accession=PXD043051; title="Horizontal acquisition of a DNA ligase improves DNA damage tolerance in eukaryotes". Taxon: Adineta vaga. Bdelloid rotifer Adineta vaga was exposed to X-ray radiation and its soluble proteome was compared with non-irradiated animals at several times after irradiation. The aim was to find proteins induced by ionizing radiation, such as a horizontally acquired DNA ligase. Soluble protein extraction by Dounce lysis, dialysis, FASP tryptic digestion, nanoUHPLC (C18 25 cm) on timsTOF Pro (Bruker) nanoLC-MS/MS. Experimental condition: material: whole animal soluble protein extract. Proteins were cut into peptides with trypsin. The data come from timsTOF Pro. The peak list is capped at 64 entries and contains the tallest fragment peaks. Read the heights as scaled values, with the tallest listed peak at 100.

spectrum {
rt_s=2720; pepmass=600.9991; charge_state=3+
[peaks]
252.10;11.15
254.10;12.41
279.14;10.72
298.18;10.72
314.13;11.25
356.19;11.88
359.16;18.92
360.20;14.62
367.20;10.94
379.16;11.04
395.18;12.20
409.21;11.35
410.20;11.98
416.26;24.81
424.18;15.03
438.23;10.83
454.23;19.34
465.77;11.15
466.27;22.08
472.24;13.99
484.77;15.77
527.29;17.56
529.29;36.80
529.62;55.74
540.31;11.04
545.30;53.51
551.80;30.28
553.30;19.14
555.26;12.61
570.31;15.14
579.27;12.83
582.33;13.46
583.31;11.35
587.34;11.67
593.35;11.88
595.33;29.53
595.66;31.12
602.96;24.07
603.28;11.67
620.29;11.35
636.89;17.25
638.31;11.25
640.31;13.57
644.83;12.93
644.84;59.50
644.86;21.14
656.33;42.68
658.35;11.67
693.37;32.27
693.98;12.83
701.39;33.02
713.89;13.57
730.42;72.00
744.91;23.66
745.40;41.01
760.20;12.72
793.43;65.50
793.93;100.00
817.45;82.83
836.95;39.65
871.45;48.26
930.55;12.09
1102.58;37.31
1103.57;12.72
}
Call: KSPSLSVGDISK[Carbamidomethyl]EIGAR
Reliability: good, 90%
Competing matches: none in contention
Molecular formula: C76H133N23O27; Error: +0.7 ppm; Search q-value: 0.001; Precursor neutral mass: 1799.975 Da
Peak labels: {"298.18": "internal PSL", "416.26": "y4", "465.77": "y8^2+", "527.29": "y5-18", "529.29": "y15^3+", "545.30": "y5", "551.80": "y10^2+", "582.33": "b6-18", "583.31": "b6-17", "595.33": "precursor-17^3+", "644.84": "y12^2+", "693.37": "b13^2+", "701.39": "y13^2+", "730.42": "y6", "744.91": "y14^2+", "793.43": "y15^2+", "793.93": "y15^2+ isotope", "817.45": "y7", "836.95": "y16^2+", "871.45": "b9", "930.55": "y8", "1102.58": "y10"}